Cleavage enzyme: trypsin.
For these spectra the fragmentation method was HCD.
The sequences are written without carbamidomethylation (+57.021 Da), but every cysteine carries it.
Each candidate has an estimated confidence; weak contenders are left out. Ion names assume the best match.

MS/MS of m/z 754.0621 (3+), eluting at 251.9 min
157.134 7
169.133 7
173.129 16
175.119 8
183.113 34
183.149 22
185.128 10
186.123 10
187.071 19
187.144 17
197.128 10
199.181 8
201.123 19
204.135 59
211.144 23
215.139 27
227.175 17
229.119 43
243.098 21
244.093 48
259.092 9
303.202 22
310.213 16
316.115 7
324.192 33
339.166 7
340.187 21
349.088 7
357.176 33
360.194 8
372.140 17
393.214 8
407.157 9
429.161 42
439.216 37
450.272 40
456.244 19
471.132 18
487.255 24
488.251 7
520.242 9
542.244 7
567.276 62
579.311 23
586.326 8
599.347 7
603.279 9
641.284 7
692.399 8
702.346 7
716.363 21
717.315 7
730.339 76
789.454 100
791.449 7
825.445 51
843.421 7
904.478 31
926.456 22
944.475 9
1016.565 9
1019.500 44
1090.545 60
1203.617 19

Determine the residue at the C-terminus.
K = lysine.

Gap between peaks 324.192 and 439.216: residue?
The gap equals 115.024 and corresponds to aspartate (D), which has a residue mass of 115.027.

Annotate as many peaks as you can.
204.135 is y2+, 303.202 is y3+, 450.272 is y4+, 579.311 is y5+, 692.399 is y6+, 789.454 is y7+, 904.478 is y8+, 1019.500 is y9+, 1090.545 is y10+, 1203.617 is y11+, 324.192 is b3+, 439.216 is b4+, 567.276 is b5+, 730.339 is b6+, 843.421 is b7+, 944.475 is b8+, 186.123 is y2-H2O+, 926.456 is b8-H2O+, 183.113 is a2+, 702.346 is a6+, 157.134 is internal LA-CO, 183.149 is internal PL-CO, 185.128 is internal LA, 187.071 is internal AD, 187.144 is internal LT-CO, 197.128 is internal LT-H2O, 199.181 is internal LL-CO, 201.123 is internal LD-CO, 211.144 is internal PL, 215.139 is internal LT, 227.175 is internal LL, 229.119 is internal LD, 244.093 is internal DQ, 340.187 is internal PLE, 357.176 is internal LDQ, 407.157 is internal DQY, 456.244 is internal VLDQ, 487.255 is internal PLEF, 520.242 is internal LDQY, 586.326 is internal PLEFV

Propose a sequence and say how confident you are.
[Gln->pyro-Glu]-QVLDQYLTLLADDPLEFVGK
Confidence: 99%
Runners-up: none

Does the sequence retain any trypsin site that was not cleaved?
Count: 0.

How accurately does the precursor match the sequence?
The computed m/z is 754.0631; the error is therefore -1.3 ppm.

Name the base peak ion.
m/z: 789.454 | Ion: y7+ | Description: the last 7 residues (PLEFVGK), charge 1+

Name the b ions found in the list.
b3, b4, b5, b6, b7 and b8.